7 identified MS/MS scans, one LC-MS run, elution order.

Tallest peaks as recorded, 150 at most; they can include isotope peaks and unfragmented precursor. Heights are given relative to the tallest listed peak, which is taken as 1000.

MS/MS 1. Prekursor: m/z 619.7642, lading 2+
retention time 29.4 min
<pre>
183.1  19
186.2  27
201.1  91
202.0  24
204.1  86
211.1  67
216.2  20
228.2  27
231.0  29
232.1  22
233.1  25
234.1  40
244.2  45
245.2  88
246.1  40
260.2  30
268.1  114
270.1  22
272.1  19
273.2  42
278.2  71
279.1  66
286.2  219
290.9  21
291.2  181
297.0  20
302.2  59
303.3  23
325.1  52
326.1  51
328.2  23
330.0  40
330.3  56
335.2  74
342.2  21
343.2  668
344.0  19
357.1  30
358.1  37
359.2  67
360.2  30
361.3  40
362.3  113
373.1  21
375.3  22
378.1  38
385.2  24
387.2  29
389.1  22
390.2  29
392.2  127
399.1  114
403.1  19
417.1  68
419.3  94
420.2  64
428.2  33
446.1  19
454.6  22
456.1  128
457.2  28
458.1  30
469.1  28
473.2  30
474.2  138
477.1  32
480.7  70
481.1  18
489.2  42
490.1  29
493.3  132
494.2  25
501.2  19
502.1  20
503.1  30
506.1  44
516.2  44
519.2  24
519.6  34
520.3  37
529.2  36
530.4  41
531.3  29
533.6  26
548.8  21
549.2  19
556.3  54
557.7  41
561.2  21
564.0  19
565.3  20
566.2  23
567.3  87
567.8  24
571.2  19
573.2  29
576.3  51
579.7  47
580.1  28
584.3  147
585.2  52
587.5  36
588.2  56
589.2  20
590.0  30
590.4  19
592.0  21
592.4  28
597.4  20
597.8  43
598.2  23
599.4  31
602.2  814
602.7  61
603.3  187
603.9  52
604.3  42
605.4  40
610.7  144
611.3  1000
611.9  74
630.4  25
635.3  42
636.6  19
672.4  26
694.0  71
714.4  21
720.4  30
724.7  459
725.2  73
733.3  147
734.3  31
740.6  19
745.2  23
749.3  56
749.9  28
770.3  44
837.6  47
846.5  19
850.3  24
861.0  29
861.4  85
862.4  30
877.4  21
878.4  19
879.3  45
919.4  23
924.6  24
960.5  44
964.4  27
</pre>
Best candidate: YDVQEDEQGR
Conf.: firm
Competing matches: none
Calculated monoisotopic mass: 1237.5211 Da; Error: -5.9 ppm; Bonds covered: 4 of 9; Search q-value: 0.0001; Protein match: RING-type E3 ubiquitin transferase (AB1Y20_003868, A0AB34J660); Protein positions: 534-543; Protein's organism: Prymnesium parvum; Order not shown by the fragments: Y1-V3, D6-E7, Q8-R10
Peak labels:
| m/z | ion |
|---|---|
| 733.3 | y6 |
| 861.4 | y7 |
| 378.1 | b3 |
| 635.3 | b5 |
| 879.3 | b7 |
| 343.2 | y3-NH3 |
| 610.7 | parent-H2O++ |
| 734.3 | y6 iso1 |

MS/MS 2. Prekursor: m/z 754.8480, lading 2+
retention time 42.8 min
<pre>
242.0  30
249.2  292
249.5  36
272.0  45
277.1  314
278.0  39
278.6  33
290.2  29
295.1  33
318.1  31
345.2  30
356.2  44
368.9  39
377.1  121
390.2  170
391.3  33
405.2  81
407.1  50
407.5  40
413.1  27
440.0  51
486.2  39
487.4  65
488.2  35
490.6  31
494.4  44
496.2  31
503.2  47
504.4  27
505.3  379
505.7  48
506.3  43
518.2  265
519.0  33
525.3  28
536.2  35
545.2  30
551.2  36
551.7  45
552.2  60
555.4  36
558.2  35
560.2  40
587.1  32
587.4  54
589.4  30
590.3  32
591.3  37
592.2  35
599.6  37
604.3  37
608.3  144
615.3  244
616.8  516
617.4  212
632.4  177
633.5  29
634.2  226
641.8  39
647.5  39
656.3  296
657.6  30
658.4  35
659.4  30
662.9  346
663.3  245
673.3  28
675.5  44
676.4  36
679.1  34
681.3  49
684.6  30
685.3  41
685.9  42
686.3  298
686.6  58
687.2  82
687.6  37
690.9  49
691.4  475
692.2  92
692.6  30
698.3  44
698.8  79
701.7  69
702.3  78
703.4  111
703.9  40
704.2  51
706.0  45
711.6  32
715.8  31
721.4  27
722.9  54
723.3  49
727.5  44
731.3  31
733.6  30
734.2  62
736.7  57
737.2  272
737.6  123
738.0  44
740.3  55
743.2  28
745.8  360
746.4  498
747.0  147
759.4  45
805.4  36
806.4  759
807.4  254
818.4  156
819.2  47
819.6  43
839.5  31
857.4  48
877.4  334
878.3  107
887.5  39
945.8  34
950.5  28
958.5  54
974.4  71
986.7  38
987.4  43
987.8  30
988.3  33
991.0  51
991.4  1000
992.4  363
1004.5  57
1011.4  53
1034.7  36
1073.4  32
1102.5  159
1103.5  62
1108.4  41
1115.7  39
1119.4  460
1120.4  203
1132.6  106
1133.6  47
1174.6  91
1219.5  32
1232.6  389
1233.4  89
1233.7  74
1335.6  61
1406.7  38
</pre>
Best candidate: IYLQNADGEQSDR
Conf.: firm
Competing matches: none
Calculated monoisotopic mass: 1507.6903 Da; Error: -5.9 ppm; Bonds covered: 10 of 12; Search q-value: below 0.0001; Protein match: Transcription elongation factor SPT5 (AB1Y20_018101, A0AB34JMG0); Protein positions: 339-351; Protein's organism: Prymnesium parvum; Order not shown by the fragments: I1-Y2, D12-R13
Peak labels:
| m/z | ion |
|---|---|
| 290.2 | y2 |
| 377.1 | y3 |
| 505.3 | y4 |
| 634.2 | y5 |
| 691.4 | y6 |
| 806.4 | y7 |
| 877.4 | y8 |
| 991.4 | y9 |
| 1119.4 | y10 |
| 1232.6 | y11 |
| 616.8 | y11++ |
| 277.1 | b2 |
| 390.2 | b3 |
| 518.2 | b4 |
| 632.4 | b5 |
| 703.4 | b6 |
| 818.4 | b7 |
| 1004.5 | b9 |
| 1132.6 | b10 |
| 1219.5 | b11 |
| 673.3 | y6-H2O |
| 974.4 | y9-NH3 |
| 1102.5 | y10-NH3 |
| 615.3 | b5-NH3 |
| 685.3 | b6-H2O |
| 987.4 | b9-NH3 |
| 249.2 | a2 |
| 604.3 | a5 |
| 745.8 | parent-H2O++ |
| 391.3 | b3 iso1 |
| 633.5 | b5 iso1 |
| 692.2 | y6 iso1 |
| 807.4 | y7 iso1 |
| 878.3 | y8 iso1 |
| 992.4 | y9 iso1 |
| 1103.5 | y10-NH3 iso1 |
| 1120.4 | y10 iso1 |
| 1133.6 | b10 iso1 |

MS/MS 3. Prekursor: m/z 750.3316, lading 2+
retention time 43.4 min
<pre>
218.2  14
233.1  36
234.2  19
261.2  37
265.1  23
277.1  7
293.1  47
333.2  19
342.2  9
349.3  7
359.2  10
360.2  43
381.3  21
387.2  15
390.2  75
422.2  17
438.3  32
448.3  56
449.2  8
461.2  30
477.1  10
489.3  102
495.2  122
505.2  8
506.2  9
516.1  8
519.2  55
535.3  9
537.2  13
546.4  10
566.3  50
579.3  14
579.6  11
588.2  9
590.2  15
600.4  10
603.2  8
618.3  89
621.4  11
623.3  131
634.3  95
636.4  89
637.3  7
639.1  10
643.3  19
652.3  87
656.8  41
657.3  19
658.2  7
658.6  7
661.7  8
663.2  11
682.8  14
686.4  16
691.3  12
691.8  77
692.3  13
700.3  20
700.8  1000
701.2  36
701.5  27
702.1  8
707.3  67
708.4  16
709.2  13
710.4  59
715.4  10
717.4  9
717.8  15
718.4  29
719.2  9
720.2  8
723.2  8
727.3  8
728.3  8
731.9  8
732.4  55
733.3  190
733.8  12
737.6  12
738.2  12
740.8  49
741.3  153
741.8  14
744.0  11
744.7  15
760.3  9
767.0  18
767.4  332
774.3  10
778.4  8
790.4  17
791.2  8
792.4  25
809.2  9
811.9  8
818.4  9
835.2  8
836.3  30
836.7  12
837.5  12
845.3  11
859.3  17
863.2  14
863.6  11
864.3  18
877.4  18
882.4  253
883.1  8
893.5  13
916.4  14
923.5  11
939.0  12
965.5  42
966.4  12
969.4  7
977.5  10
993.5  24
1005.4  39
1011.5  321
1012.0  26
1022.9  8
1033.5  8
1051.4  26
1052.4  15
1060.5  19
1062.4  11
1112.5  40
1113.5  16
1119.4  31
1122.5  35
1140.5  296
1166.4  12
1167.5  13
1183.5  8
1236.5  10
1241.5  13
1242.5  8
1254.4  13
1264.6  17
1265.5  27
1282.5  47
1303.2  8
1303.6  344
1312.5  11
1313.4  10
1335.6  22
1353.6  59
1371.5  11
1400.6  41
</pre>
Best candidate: VPYEEDGSGAGGYAK
Conf.: firm
Competing matches: none
Calculated monoisotopic mass: 1498.6576 Da; Error: -6.0 ppm; Bonds covered: 14 of 14; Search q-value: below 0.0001; Protein match: NAD(P) transhydrogenase, mitochondrial (AB1Y20_001722, A0AB34K939); Protein positions: 292-306; Protein's organism: Prymnesium parvum; Order not shown by the fragments: none
Peak labels:
| m/z | ion |
|---|---|
| 381.3 | y3 |
| 438.3 | y4 |
| 495.2 | y5 |
| 566.3 | y6 |
| 623.3 | y7 |
| 710.4 | y8 |
| 767.4 | y9 |
| 882.4 | y10 |
| 1011.5 | y11 |
| 1140.5 | y12 |
| 1303.6 | y13 |
| 652.3 | y13++ |
| 1400.6 | y14 |
| 700.8 | y14++ |
| 360.2 | b3 |
| 489.3 | b4 |
| 618.3 | b5 |
| 733.3 | b6 |
| 1005.4 | b10 |
| 1119.4 | b12 |
| 1282.5 | b13 |
| 1353.6 | b14 |
| 993.5 | y11-H2O |
| 1122.5 | y12-H2O |
| 1265.5 | b13-NH3 |
| 1335.6 | b14-H2O |
| 461.2 | a4 |
| 741.3 | parent-H2O++ |

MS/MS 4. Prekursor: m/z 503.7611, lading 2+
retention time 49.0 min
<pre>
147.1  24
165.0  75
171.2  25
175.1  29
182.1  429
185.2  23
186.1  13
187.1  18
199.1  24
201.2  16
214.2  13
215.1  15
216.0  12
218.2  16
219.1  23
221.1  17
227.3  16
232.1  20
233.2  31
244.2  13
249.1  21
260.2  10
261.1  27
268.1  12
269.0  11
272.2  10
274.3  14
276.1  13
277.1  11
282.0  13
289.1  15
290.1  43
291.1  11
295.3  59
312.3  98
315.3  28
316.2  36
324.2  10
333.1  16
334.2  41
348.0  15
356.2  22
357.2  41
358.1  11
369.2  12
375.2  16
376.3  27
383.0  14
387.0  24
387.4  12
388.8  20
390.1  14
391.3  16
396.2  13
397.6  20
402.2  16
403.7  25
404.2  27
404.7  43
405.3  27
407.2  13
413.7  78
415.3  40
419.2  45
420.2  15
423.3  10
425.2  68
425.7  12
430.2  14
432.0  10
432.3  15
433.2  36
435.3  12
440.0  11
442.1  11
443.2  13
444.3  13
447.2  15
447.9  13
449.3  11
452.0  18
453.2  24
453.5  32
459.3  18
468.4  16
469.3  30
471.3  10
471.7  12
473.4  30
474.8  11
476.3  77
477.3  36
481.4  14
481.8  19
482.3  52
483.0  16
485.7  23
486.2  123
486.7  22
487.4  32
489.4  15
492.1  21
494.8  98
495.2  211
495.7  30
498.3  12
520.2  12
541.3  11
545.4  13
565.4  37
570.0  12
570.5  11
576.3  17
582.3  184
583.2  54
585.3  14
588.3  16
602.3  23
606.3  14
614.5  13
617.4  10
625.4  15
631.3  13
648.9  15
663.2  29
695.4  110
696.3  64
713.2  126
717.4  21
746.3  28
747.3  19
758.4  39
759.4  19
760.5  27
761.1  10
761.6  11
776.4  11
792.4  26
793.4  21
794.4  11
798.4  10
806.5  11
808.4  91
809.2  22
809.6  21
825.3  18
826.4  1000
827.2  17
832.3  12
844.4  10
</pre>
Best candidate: TPILYEDR
Conf.: firm
Competing matches: none
Calculated monoisotopic mass: 1005.5131 Da; Error: -5.4 ppm; Bonds covered: 6 of 7; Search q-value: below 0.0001; Protein match: Transmembrane protein family 132 fourth domain-containing protein (AB1Y20_021478, A0AB34JM64); Protein's organism: Prymnesium parvum; Order not shown by the fragments: T1-P2
Peak labels:
| m/z | ion |
|---|---|
| 175.1 | y1 |
| 290.1 | y2 |
| 419.2 | y3 |
| 582.3 | y4 |
| 695.4 | y5 |
| 808.4 | y6 |
| 199.1 | b2 |
| 312.3 | b3 |
| 425.2 | b4 |
| 717.4 | b6 |
| 182.1 | b2-NH3 |
| 171.2 | a2 |
| 494.8 | parent-H2O++ |
| 420.2 | y3 iso1 |
| 583.2 | y4 iso1 |
| 696.3 | y5 iso1 |

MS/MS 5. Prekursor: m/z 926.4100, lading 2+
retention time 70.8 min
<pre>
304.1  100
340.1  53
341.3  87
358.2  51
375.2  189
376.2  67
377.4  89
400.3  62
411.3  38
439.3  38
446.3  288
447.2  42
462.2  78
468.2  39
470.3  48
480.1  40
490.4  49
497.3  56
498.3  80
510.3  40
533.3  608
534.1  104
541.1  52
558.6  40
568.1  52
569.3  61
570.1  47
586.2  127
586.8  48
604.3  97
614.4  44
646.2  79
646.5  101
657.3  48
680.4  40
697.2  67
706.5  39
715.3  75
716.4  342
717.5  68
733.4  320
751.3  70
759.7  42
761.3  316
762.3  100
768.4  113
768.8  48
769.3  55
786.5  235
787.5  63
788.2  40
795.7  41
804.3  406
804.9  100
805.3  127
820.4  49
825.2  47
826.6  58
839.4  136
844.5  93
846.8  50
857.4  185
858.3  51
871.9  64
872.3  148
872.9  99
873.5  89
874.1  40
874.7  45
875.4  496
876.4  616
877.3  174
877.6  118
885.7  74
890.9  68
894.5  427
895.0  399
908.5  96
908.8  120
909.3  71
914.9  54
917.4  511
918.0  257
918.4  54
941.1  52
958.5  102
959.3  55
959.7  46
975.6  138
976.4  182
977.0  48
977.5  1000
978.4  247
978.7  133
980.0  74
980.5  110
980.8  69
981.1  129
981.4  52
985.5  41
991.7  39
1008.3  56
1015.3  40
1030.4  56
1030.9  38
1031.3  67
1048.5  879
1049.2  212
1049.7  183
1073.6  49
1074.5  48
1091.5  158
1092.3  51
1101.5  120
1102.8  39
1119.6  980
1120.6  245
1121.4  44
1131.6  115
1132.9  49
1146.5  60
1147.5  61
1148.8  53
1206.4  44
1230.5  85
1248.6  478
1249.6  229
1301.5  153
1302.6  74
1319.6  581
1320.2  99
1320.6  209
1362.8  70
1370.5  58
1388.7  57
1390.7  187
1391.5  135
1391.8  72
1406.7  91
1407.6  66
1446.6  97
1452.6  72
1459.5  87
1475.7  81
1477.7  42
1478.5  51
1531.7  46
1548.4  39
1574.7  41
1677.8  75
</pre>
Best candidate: SSSAEAAEAATDDLSAAER
Conf.: firm
Competing matches: none
Calculated monoisotopic mass: 1850.8130 Da; Error: -4.1 ppm; Bonds covered: 14 of 18; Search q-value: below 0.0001; Protein match: Uncharacterized protein (AB1Y20_019889, A0AB34JS46); Protein positions: 592-610; Protein's organism: Prymnesium parvum; Order not shown by the fragments: S3-E5, E18-R19
Peak labels:
| m/z | ion |
|---|---|
| 304.1 | y2 |
| 375.2 | y3 |
| 446.3 | y4 |
| 533.3 | y5 |
| 761.3 | y7 |
| 876.4 | y8 |
| 977.5 | y9 |
| 1048.5 | y10 |
| 1119.6 | y11 |
| 1248.6 | y12 |
| 1319.6 | y13 |
| 1390.7 | y14 |
| 839.4 | y17++ |
| 462.2 | b5 |
| 604.3 | b7 |
| 733.4 | b8 |
| 804.3 | b9 |
| 875.4 | b10 |
| 976.4 | b11 |
| 1091.5 | b12 |
| 1206.4 | b13 |
| 1406.7 | b15 |
| 1477.7 | b16 |
| 358.2 | y3-NH3 |
| 1030.4 | y10-H2O |
| 1101.5 | y11-H2O |
| 586.2 | b7-H2O |
| 715.3 | b8-H2O |
| 857.4 | b10-H2O |
| 958.5 | b11-H2O |
| 1301.5 | b14-H2O |
| 1459.5 | b16-H2O |
| 917.4 | parent-H2O++ |
| 376.2 | y3 iso1 |
| 447.2 | y4 iso1 |
| 534.1 | y5 iso1 |
| 762.3 | y7 iso1 |
| 877.3 | y8 iso1 |
| 959.3 | b11-H2O iso1 |
| 978.4 | y9 iso1 |
| 1092.3 | b12 iso1 |
| 1120.6 | y11 iso1 |
| 1249.6 | y12 iso1 |
| 1407.6 | b15 iso1 |

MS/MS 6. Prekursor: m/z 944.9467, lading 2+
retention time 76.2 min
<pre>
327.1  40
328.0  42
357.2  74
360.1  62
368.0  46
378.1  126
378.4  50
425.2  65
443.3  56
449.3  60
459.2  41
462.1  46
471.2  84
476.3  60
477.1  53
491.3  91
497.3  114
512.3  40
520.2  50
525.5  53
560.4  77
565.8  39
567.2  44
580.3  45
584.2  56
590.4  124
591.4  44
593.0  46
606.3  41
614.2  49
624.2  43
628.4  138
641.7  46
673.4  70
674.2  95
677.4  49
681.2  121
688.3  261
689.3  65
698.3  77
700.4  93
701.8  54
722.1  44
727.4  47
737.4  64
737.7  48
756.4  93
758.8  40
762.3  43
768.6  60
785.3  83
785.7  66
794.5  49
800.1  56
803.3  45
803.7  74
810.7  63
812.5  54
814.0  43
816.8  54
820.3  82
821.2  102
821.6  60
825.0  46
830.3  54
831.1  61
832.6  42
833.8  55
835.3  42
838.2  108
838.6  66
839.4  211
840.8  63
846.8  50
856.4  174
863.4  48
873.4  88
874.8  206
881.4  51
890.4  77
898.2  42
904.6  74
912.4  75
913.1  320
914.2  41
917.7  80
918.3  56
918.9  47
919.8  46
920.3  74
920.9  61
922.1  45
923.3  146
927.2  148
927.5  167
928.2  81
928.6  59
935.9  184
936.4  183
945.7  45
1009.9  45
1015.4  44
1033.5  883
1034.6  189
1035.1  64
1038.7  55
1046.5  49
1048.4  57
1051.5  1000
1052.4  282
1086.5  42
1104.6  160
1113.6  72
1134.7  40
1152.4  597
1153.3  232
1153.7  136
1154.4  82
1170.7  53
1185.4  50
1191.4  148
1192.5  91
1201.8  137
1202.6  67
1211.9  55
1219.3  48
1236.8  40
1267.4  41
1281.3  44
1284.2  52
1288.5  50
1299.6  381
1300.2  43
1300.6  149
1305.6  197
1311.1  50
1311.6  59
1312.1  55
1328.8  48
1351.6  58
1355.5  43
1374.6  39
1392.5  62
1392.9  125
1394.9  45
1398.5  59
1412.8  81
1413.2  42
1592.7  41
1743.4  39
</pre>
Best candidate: VYDVLFTPEHPDEEAK
Conf.: firm
Competing matches: none
Calculated monoisotopic mass: 1887.8891 Da; Error: -5.4 ppm; Bonds covered: 7 of 15; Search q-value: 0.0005; Protein match: glutamine--tRNA ligase (AB1Y20_008785, A0AB34ITD5); Protein positions: 590-605; Protein's organism: Prymnesium parvum; Order not shown by the fragments: V1-D3, P8-H10, P11-D12, E13-K16
Peak labels:
| m/z | ion |
|---|---|
| 476.3 | y4 |
| 688.3 | y6 |
| 1051.5 | y9 |
| 1152.4 | y10 |
| 1299.6 | y11 |
| 1412.8 | y12 |
| 756.4 | y13++ |
| 378.1 | b3 |
| 590.4 | b5 |
| 737.4 | b6 |
| 838.6 | b7 |
| 1201.8 | b10 |
| 1033.5 | y9-H2O |
| 820.3 | b7-H2O |
| 1046.5 | b9-H2O |
| 449.3 | a4 |
| 935.9 | parent-H2O++ |
| 689.3 | y6 iso1 |
| 1034.6 | y9-H2O iso1 |
| 1052.4 | y9 iso1 |
| 1153.3 | y10 iso1 |
| 1202.6 | b10 iso1 |

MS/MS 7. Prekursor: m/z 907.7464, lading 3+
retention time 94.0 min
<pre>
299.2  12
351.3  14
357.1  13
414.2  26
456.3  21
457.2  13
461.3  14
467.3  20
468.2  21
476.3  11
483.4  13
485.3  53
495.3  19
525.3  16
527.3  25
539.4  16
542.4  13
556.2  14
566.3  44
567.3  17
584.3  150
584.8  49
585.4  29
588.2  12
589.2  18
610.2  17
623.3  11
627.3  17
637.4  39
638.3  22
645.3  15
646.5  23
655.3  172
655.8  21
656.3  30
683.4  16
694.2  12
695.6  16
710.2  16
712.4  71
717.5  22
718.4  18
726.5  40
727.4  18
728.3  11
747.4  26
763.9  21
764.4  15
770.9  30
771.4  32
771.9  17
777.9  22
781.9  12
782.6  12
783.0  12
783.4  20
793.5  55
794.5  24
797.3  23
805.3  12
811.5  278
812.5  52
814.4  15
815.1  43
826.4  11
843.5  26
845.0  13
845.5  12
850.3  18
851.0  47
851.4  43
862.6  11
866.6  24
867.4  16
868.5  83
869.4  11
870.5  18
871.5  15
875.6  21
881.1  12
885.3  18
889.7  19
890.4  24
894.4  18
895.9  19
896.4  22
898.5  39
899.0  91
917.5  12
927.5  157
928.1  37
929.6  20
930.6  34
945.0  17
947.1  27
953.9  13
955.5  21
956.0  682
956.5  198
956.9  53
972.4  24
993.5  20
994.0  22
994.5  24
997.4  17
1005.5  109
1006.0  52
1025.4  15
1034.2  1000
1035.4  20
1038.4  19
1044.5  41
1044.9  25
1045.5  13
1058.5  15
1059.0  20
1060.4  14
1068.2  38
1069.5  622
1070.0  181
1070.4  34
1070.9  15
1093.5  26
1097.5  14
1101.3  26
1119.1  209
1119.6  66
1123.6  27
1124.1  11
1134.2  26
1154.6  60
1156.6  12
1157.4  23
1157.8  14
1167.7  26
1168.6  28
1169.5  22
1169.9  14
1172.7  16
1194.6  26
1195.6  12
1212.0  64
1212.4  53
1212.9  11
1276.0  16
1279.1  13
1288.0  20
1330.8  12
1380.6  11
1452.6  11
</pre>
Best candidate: GIQDAVAGVGNDTWFAEDAEEDKQR
Conf.: firm
Competing matches: none
Calculated monoisotopic mass: 2720.2314 Da; Error: -5.2 ppm; Bonds covered: 8 of 24; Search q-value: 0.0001; Protein match: NADP-dependent oxidoreductase domain-containing protein (AB1Y20_005568, A0AB34J6F2); Protein positions: 55-79; Protein's organism: Prymnesium parvum; Order not shown by the fragments: G1-Q3, N11-R25
Peak labels:
| m/z | ion |
|---|---|
| 927.5 | y15++ |
| 956.0 | y16++ |
| 1005.5 | y17++ |
| 1034.2 | y18++ |
| 1069.5 | y19++ |
| 1119.1 | y20++ |
| 1154.6 | y21++ |
| 1212.0 | y22++ |
| 485.3 | b5 |
| 584.3 | b6 |
| 655.3 | b7 |
| 712.4 | b8 |
| 811.5 | b9 |
| 868.5 | b10 |
| 972.4 | y8-H2O |
| 467.3 | b5-H2O |
| 468.2 | b5-NH3 |
| 566.3 | b6-H2O |
| 637.4 | b7-H2O |
| 567.3 | b6-H2O iso1 |
| 812.5 | b9 iso1 |
| 869.4 | b10 iso1 |

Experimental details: The sample was taken from Prymnesium parvum. The sample: strain: 12B1; material: lyophilized cell pellet; extract: tryptic peptides (urea/SDS lysate). enzyme=trypsin. MS/MS on Orbitrap Fusion, fragmentation by CID. Fragment m/z values are accurate only to about 0.5.